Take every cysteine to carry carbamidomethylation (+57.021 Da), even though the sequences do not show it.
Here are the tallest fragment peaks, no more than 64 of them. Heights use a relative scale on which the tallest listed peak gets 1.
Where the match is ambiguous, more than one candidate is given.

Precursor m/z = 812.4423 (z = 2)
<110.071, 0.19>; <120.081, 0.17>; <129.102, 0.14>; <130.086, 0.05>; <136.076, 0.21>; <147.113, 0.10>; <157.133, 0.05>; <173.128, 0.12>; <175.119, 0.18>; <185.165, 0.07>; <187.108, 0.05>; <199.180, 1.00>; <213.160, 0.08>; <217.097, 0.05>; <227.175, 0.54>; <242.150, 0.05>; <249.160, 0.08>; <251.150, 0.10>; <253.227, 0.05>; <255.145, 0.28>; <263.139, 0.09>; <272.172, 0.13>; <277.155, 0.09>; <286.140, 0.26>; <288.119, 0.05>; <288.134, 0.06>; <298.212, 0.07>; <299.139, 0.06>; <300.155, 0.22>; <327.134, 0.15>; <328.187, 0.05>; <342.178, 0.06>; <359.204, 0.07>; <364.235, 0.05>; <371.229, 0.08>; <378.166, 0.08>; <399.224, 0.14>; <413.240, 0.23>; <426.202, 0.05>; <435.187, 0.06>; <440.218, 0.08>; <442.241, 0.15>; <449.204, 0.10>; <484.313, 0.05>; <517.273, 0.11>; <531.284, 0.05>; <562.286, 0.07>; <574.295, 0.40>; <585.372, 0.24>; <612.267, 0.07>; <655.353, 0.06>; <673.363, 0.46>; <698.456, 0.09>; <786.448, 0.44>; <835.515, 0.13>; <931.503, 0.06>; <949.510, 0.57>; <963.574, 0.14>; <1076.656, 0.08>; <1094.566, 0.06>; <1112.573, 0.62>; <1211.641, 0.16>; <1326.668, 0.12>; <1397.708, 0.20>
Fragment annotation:
mz,ion
175.119,y1
272.172,y2
359.204,y3
517.273,y5
574.295,y6
673.363,y7
786.448,y8
949.510,y9
1112.573,y10
1211.641,y11
1326.668,y12
1397.708,y13
227.175,b2
298.212,b3
413.240,b4
255.145,y2-NH3
342.178,y3-NH3
442.241,y4-H2O
655.353,y7-H2O
931.503,y9-H2O
1094.566,y10-H2O
199.180,a2
185.165,int(IV-CO)
213.160,int(IV)
249.160,int(YI-CO)
263.139,int(VY)
277.155,int(YI)
286.140,int(ADV)
299.139,int(YY-CO)
300.155,int(IAD)
327.134,int(YY)
378.166,int(DVY)
399.224,int(IADV)
426.202,int(VYY)
440.218,int(YYI)
449.204,int(ADVY)
136.076,immonium Y
Candidate: LIADVYYIVGGTSPR
Reliability: 99%
Modifications: none
Elemental formula: C75H118N18O22
Matched intensity: 77%
Source protein: N-acylethanolamine-hydrolyzing acid amidase (NAAA, Q02083)
Position in protein: 242-256
Precursor neutral mass: 1622.870 Da

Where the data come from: Material from Homo sapiens was analysed. The sample: clinical group: histologically normal; time: adult; material: CD4+ T cells; extract: basic reversed-phase peptide fractionation; method: basic reversed-phase fractionation, LTQ Orbitrap Velos; fraction: 03. Fragmentation mode: HCD.